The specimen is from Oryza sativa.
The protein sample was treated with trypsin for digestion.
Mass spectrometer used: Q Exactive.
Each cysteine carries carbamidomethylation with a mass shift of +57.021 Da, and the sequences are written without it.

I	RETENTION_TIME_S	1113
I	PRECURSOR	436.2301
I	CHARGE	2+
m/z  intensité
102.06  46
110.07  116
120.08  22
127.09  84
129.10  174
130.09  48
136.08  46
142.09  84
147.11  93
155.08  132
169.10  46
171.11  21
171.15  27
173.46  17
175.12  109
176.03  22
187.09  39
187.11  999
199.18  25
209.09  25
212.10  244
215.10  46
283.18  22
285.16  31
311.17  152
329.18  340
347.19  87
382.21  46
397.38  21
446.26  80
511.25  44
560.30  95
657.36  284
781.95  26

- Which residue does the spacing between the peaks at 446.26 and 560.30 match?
  Gap 114.04: asparagine (N), residue mass 114.04.

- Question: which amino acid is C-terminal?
  K = lysine.

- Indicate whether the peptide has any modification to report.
  The answer is no.

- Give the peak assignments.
  102.06 immonium E, 129.10 y1-18, 130.09 y1-17, 147.11 y1, 171.11 int VA, 187.11 a2, 212.10 int PN, 215.10 b2, 285.16 int NVA, 311.17 int VPN, 329.18 y6^2+, 347.19 y3, 382.21 int PNVA, 446.26 y4, 511.25 int PNVAE, 560.30 y5, 657.36 y6

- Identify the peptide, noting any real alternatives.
  DVPNVAEK
P(correct): 0.98
Other candidates: none

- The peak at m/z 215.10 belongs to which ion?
  It is b2 at m/z 215.10: the first 2 residues (DV), charge 1+.

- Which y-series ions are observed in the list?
  y1, y3, y4, y5 and y6.

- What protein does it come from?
  Importin-beta N-terminal domain containing protein, expressed (LOC_Os12g38110, Q9ZWR4), residues 470 to 477; it is shared, with other genes numbering 1.